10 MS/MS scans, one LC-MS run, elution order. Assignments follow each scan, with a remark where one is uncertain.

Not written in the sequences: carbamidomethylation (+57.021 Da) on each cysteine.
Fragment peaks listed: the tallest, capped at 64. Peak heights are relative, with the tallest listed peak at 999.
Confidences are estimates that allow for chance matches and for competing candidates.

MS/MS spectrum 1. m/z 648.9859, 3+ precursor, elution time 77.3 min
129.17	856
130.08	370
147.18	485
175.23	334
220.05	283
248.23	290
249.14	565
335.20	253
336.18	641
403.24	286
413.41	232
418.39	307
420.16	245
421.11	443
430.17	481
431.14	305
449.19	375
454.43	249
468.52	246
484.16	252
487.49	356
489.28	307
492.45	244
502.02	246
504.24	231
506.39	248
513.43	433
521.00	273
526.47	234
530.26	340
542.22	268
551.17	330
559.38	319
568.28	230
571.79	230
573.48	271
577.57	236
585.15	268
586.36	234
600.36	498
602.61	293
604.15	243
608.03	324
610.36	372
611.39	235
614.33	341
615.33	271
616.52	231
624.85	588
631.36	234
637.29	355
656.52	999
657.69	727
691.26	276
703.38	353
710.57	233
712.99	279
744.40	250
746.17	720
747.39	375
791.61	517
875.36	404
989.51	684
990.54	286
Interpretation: QHSLPS[+79.9663]PKNESEILER picked at isotope +1, 99%
Assignments: 746.17 [y6+], 989.51 [y8+], 875.36 [y7+], 530.26 [y4+], 175.23 [y1+], 608.03 [y10++], 559.38 [y9++], 990.54 [y8+ isotope], 691.26 [y11++], 335.20 [b3-H2O+]

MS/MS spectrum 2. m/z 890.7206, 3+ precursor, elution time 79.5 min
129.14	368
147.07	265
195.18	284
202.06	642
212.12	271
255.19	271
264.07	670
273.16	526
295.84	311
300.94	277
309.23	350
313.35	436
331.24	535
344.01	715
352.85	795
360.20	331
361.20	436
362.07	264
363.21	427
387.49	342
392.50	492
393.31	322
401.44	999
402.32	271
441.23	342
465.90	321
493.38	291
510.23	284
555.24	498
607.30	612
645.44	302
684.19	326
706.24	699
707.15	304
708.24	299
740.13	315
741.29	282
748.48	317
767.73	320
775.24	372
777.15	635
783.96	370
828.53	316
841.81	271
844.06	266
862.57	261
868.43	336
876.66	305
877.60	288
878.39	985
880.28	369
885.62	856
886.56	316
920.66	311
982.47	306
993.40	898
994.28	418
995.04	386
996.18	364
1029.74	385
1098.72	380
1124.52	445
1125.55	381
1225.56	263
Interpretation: NPTKS[+79.9663]PPPPPS[+79.9663]PSTMDTGTSNSPSK picked at isotope +1, 80%; else NPTKS[+79.9663]PPPPPSPS[+79.9663]TMDTGTSNSPSK picked at isotope +1, 10%
The fragments leave the site open.
Assignments, assuming the first: 878.39 [y9+], 993.40 [y10+], 352.85 [b7-H3PO4++], 607.30 [b6-H3PO4+], 331.24 [y3+], 1124.52 [y11+], 994.28 [y10+ isotope], 1125.55 [y11+ isotope], 129.14 [y1-H2O+], 441.23 [b4+], 510.23 [b5-H3PO4+], 212.12 [b2+], 147.07 [y1+], 1225.56 [y12+]

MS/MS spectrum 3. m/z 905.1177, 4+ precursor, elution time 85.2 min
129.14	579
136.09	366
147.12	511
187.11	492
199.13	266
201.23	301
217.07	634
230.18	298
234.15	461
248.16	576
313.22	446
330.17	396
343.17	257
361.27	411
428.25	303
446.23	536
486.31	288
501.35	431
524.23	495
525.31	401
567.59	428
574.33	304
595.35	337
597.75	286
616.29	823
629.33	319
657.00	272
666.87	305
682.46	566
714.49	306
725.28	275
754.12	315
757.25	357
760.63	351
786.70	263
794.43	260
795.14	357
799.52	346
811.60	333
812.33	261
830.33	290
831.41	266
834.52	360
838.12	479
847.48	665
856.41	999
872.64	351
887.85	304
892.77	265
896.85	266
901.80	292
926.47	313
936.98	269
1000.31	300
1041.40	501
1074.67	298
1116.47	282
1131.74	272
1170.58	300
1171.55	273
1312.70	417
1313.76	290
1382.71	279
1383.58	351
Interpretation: KRGSS[+79.9663]SFGNDDINNNDDDDDANEDDESAYLTK picked at isotope +1, 35%; else KRGS[+79.9663]SSFGNDDINNNDDDDDANEDDESAYLTK picked at isotope +1, 35%; else KRGSSS[+79.9663]FGNDDINNNDDDDDANEDDESAYLTK picked at isotope +1, 20%
The fragments leave the site open.
Assignments, assuming the first: 616.29 [b11++], 129.14 [y1-H2O+], 248.16 [y2+], 682.46 [y6+], 147.12 [y1+], 1041.40 [y9+], 524.23 [y4+], 501.35 [b9++], 361.27 [y3+], 136.09 [immonium Y], 795.14 [b15-H3PO4++], 595.35 [y5+], 811.60 [y7+], 926.47 [y8+], 1170.58 [y10+], 230.18 [y2-H2O+], 901.80 [b16++], 830.33 [b7+], 1116.47 [b10+], 1171.55 [y10+ isotope], 1131.74 [b20++], 892.77 [b16-H2O++ or b16-NH3++], 786.70 [b14++], 812.33 [b7-H2O+], 794.43 [y7-NH3+], 343.17 [y3-H2O+]

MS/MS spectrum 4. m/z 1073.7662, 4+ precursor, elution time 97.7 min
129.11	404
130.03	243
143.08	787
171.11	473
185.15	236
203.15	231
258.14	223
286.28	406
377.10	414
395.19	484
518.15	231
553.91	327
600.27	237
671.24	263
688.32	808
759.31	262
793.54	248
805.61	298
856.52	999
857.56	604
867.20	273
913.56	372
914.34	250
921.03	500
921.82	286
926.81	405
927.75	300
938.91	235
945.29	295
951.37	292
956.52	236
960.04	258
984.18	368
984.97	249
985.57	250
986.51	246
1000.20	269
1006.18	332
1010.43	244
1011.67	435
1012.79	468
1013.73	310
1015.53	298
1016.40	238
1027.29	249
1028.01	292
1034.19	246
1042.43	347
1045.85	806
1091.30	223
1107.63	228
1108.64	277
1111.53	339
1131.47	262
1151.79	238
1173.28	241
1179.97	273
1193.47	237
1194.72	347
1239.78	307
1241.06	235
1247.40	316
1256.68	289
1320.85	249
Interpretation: AVDSSN[+0.9840]NASNTVPSPIKQEEGLNSTVAEREET[+79.9663]PAPTITEK, 20%; else AVDSSNN[+0.9840]ASNTVPSPIKQEEGLNSTVAEREET[+79.9663]PAPTITEK, 20%; else AVDSSNNASNTVPSPIKQEEGLN[+0.9840]STVAEREET[+79.9663]PAPTITEK, 15%; else AVDSSNNASN[+0.9840]TVPSPIKQEEGLNSTVAEREET[+79.9663]PAPTITEK, 15%
Assignments, assuming the first: 856.52 [y8+], 688.32 [y6+], 143.08 [a2+], 857.56 [y8+ isotope], 921.03 [y17-H3PO4++], 171.11 [b2+], 377.10 [y3+], 286.28 [b3+], 129.11 [y1-H2O+], 1111.53 [y30+++ or b22-H2O++], 1000.20 [b29+++], 671.24 [b7-H2O+ or y6-NH3+], 759.31 [y7+], 1027.29 [y18++ or b20-NH3++], 1241.06 [y22++], 258.14 [a3+ or y2-H2O+]

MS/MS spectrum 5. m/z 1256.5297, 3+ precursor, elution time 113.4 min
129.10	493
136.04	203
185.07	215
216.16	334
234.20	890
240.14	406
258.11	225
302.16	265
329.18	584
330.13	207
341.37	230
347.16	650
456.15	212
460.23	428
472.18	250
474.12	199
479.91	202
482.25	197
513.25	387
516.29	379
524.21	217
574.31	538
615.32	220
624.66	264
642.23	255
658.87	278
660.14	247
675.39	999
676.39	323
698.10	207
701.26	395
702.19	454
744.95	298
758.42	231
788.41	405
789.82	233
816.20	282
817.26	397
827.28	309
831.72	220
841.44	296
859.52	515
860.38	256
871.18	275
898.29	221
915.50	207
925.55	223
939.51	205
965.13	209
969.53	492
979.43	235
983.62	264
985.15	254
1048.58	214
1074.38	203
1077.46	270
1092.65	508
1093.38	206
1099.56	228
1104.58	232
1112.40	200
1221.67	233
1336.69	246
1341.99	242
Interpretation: KEEEGKDYIEDN[+0.9840]DDEGVEGDS[+79.9663]DDDEAITNLISK, 75%; else KEEEGKDYIEDNDDEGVEGDS[+79.9663]DDDEAITNLISK picked at isotope +1, 15%
A deamidated peptide is hard to tell from a heavier isotope of the unmodified one.
Assignments, assuming the first: 675.39 [y6+], 234.20 [y2+], 347.16 [y3+], 329.18 [y3-H2O+], 574.31 [y5+], 859.52 [y8+], 129.10 [y1-H2O+], 460.23 [y4+], 240.14 [b2-H2O+], 788.41 [y7+], 701.26 [b6+], 516.29 [b4+], 676.39 [y6+ isotope], 841.44 [y8-H2O+ or b14++], 816.20 [b7+], 860.38 [y8+ isotope], 1336.69 [b11+], 1341.99 [b24-H3PO4++], 979.43 [b8+], 1221.67 [b10+], 258.11 [b2+], 925.55 [b16-H2O++], 1048.58 [b18++], 136.04 [immonium Y], 1074.38 [b9-H2O+]

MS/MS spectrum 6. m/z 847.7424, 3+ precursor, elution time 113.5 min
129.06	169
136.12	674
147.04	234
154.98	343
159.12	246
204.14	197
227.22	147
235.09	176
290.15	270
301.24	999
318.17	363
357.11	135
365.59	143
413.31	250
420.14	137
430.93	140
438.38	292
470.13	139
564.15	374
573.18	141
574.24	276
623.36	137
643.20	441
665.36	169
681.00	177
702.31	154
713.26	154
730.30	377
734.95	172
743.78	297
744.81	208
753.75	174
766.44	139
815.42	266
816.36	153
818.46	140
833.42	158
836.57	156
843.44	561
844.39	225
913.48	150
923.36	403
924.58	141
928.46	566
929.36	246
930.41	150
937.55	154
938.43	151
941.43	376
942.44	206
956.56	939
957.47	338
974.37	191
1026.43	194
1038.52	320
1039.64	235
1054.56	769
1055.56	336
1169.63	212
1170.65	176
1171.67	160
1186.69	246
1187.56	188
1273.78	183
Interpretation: SRTNDS[+79.9663]SLLPGYMDSATLLHPGK picked at isotope +1, 60%; else SRTNDSS[+79.9663]LLPGYMDSATLLHPGK picked at isotope +1, 35%
The fragments leave the site open.
Assignments, assuming the first: 301.24 [y3+], 956.56 [b9-H3PO4+], 1054.56 [b9+], 136.12 [immonium Y], 843.44 [b8-H3PO4+], 643.20 [b6-H3PO4+], 923.36 [y9+ or b8-H2O+], 730.30 [b7-H3PO4+], 941.43 [b8+], 957.47 [b9-H3PO4+ isotope], 1055.56 [b9+ isotope], 1038.52 [y10+], 438.38 [y4+], 574.24 [b5+], 1039.64 [y10+ isotope], 147.04 [y1+], 844.39 [b8-H3PO4+ isotope], 1169.63 [y11+], 942.44 [b8+ isotope], 204.14 [y2+], 1170.65 [y11+ isotope], 129.06 [y1-H2O+], 836.57 [y8+], 713.26 [a6+], 227.22 [b2-NH3+], 818.46 [y8-H2O+ or y22+++]

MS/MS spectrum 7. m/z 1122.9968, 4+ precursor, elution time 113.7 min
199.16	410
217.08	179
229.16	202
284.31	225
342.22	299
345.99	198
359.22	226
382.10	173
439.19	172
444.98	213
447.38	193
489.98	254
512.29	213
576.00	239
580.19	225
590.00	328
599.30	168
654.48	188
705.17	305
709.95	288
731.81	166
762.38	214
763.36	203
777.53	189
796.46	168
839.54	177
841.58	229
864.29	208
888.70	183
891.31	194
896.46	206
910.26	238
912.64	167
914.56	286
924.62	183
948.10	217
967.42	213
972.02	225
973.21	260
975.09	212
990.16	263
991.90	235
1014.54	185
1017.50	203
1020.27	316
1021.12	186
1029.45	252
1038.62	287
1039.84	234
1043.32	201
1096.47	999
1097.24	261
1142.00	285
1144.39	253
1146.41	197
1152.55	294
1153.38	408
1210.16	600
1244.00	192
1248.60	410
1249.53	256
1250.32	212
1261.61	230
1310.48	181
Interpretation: IIGINNTESIDEDDDDDVLLDDS[+79.9663]DNNTAKEEVEGEEGSRK picked at isotope +1, 60%; else IIGINNTESIDEDDDDDVLLDDSDNNT[+79.9663]AKEEVEGEEGSRK picked at isotope +1, 20%
The fragments leave the site open.
Assignments, assuming the first: 1248.60 [y11+], 199.16 [a2+ or b4++], 1153.38 [b11-NH3+], 705.17 [y6+], 1152.55 [y21-H3PO4++ or b11-H2O+], 990.16 [y9+], 973.21 [y9-NH3+], 1249.53 [y11+ isotope], 576.00 [y5+], 762.38 [y7+], 891.31 [y8+], 888.70 [y16++]

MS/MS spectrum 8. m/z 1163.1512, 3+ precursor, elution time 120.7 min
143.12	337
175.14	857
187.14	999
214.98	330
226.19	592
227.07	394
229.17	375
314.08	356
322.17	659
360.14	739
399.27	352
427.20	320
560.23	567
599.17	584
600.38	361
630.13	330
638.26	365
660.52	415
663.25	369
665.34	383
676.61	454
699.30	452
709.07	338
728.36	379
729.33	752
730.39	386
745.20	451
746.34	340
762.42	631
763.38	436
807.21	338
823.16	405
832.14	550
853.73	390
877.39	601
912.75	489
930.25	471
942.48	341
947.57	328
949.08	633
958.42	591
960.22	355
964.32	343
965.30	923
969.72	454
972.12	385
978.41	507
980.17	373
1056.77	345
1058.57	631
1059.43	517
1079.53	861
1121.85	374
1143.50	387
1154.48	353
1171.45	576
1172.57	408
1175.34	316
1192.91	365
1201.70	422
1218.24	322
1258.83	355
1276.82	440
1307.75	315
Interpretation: IAHTEFDDELFTEDDGYNS[+79.9663]QDSDTTSLNAR picked at isotope +1, 50%; else IAHTEFDDELFTEDDGY[+79.9663]NSQDSDTTSLNAR picked at isotope +1, 20%; else IAHTEFDDELFT[+79.9663]EDDGYNSQDSDTTSLNAR picked at isotope +1, 20%; else IAHTEFDDELFTEDDGYN[+0.9840]S[+79.9663]QDSDTTSLNAR, 5%
Assignments, assuming the first: 1079.53 [y10+], 175.14 [y1+], 360.14 [y3+], 322.17 [b3+], 762.42 [y7+], 877.39 [y8+], 1171.45 [b10+], 560.23 [y5+], 969.72 [y17++], 699.30 [b6+], 1172.57 [b10+ isotope], 1056.77 [b18++], 964.32 [y9+]

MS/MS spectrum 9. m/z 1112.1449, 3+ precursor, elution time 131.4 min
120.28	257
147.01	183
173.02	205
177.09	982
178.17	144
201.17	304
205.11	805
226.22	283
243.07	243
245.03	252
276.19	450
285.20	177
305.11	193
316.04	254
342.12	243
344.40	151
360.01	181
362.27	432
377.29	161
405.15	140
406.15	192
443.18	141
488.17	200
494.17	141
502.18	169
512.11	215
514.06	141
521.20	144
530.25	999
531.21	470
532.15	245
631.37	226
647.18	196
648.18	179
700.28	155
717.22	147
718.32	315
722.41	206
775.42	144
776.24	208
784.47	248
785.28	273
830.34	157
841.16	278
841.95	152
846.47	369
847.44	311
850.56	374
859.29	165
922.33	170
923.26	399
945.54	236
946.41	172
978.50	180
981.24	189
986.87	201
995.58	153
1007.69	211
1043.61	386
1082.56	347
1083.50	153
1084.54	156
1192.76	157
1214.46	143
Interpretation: GFAEDGDEDDVLEYIGSET[+79.9663]EHVQSTPAGGTK picked at isotope +1, 50%; else GFAEDGDEDDVLEYIGS[+79.9663]ETEHVQSTPAGGTK picked at isotope +1, 45%
The fragments leave the site open.
Assignments, assuming the first: 530.25 [y6+], 177.09 [a2+], 205.11 [b2+], 531.21 [y6+ isotope], 276.19 [b3+], 362.27 [y4+], 1043.61 [y20-H3PO4++], 846.47 [y9+], 1082.56 [y11+], 718.32 [y8+], 841.16 [y17-H3PO4++], 784.47 [y16-H3PO4++], 945.54 [y10+], 631.37 [y7+], 305.11 [y3+], 147.01 [y1+], 946.41 [y10+ isotope], 502.18 [b5-H2O+], 1083.50 [y11+ isotope], 405.15 [b4+]

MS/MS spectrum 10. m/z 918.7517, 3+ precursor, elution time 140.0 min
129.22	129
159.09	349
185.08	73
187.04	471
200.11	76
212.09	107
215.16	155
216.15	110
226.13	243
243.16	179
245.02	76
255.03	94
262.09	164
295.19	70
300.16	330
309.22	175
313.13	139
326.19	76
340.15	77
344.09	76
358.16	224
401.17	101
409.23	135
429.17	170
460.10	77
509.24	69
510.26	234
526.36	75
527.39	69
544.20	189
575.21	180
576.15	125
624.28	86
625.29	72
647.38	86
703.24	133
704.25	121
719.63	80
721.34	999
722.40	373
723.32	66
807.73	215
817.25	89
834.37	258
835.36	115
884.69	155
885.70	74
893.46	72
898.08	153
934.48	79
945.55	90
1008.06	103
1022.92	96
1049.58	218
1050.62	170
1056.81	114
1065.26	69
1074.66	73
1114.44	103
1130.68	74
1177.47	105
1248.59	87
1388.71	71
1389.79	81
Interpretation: DALEDVFAT[+79.9663]PKS[+79.9663]AAQSQLPNTFDK picked at isotope +1, 95%; else DALEDVFAT[+79.9663]PKSAAQS[+79.9663]QLPNTFDK picked at isotope +1, 5%
The fragments leave the site open.
Assignments, assuming the first: 721.34 [y6+], 187.04 [b2+], 722.40 [y6+ isotope], 159.09 [a2+], 300.16 [b3+], 834.37 [y7+], 510.26 [y4+], 1049.58 [y9+], 807.73 [y14++ or y15-H3PO4++], 544.20 [b5+], 1050.62 [y9+ isotope], 429.17 [b4+], 262.09 [y2+], 898.08 [y16-H3PO4++], 409.23 [y3+], 703.24 [y6-H2O+], 835.36 [y7+ isotope], 1177.47 [y10+], 1008.06 [b18-H2O++], 401.17 [a4+], 945.55 [y8-NH3+], 1248.59 [y11+], 624.28 [y5+], 245.02 [y2-NH3+], 1388.71 [y13-H3PO4+]

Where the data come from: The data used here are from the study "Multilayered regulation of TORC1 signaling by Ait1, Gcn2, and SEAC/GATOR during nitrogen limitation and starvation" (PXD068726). Origin (species): Saccharomyces cerevisiae. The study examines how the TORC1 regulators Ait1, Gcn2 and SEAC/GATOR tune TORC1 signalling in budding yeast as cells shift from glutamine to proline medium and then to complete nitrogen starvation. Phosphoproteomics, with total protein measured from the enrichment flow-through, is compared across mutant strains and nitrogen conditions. Digest: trypsin. Data acquired on Orbitrap Fusion Lumos. Fragment masses are of low resolution, good to about 0.5 m/z.